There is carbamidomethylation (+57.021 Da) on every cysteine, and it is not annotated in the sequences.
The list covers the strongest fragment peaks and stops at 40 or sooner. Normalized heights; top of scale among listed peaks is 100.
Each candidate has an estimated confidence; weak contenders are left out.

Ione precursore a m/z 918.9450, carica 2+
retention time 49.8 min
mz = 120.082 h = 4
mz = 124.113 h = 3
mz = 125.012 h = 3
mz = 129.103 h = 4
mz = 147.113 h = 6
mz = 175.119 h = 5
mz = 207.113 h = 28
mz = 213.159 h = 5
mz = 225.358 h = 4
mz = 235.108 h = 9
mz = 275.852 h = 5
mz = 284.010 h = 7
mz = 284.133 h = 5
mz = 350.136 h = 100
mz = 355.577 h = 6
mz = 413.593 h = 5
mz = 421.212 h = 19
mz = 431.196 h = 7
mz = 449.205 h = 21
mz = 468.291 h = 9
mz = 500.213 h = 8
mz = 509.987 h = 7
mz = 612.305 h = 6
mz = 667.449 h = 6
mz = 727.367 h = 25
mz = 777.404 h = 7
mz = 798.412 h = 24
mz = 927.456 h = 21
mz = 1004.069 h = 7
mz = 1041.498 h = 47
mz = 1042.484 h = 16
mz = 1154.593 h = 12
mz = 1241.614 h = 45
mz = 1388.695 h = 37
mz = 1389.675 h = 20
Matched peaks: 147.11: y1, 468.29: y4, 798.41: y8, 927.46: y9, 1041.50: y10, 1154.59: y11, 1241.61: y12, 1388.70: y13, 235.11: b2, 350.14: b3, 449.21: b4, 129.10: y1-H2O, 612.31: y12-H2O 2+, 431.20: b4-H2O, 207.11: a2, 421.21: a4, 120.08: imm F
Best candidate: SFDVFSLNEASGDHALK, probability 99%
Calculated monoisotopic mass: 1835.8690 Da
Explained intensity: 73%
Protein match: Dual specificity calcium/calmodulin-dependent 3',5'-cyclic nucleotide phosphodiesterase 1C (PDE1C, Q14123)
Precursor neutral mass: 1835.875 Da

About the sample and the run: The analysed material came from Homo sapiens. Fragmentation mode: HCD.